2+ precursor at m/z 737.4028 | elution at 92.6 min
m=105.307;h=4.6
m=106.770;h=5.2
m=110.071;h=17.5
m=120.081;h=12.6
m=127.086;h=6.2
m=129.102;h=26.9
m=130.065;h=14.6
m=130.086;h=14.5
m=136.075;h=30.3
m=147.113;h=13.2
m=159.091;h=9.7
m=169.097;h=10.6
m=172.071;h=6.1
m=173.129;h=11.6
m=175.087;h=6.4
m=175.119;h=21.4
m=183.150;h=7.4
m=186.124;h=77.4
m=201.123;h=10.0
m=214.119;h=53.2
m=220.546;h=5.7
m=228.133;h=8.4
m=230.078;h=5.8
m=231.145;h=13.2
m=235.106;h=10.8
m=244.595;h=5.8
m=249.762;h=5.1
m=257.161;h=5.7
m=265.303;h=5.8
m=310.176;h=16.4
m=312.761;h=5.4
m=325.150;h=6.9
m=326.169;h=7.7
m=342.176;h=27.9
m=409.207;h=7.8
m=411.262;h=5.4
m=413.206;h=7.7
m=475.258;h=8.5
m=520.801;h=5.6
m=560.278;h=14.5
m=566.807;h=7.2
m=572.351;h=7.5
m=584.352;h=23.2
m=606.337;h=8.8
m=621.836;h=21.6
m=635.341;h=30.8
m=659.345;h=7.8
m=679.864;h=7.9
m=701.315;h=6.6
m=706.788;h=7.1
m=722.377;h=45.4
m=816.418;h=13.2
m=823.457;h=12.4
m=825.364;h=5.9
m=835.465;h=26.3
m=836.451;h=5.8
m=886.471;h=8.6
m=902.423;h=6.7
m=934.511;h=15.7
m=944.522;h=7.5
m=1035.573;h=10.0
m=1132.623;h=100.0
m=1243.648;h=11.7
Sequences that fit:
1) NVQPTVISPIDYK (99%)
Chemical formula: C67H108N16O21 | Matched intensity: 59% | Precursor neutral mass: 1472.791 Da | Residues the ladder does not order: N1-V2, T5-V6, P9-D11
Assignments: y10 = 1132.62; a2 = 186.12; b2 = 214.12; y6 = 722.38; y5 = 635.34; imm. Y = 136.08; b3 = 342.18; y1-18 = 129.10; y7 = 835.47; y11-18^2+ = 621.84; y2 = 310.18; y1-17 = 130.09; y1 = 147.11; y11-17 = 1243.65; internal-TV-28 = 173.13; internal-TV = 201.12; y9 = 1035.57; internal-VQ = 228.13; internal-PID = 326.17; b3-17 = 325.15; internal-PTVI = 411.26

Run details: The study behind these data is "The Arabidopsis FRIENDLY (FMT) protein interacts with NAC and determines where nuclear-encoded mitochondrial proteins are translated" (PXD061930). Sample species: Arabidopsis thaliana. Conditions of this sample: material: seedlings; time: 8 days growth, 6 h biotin labelling; medium: liquid medium; extract: streptavidin-purified biotinylated proteins, on-bead trypsin digest. Protease: trypsin. The instrument in this experiment was Q Exactive Plus.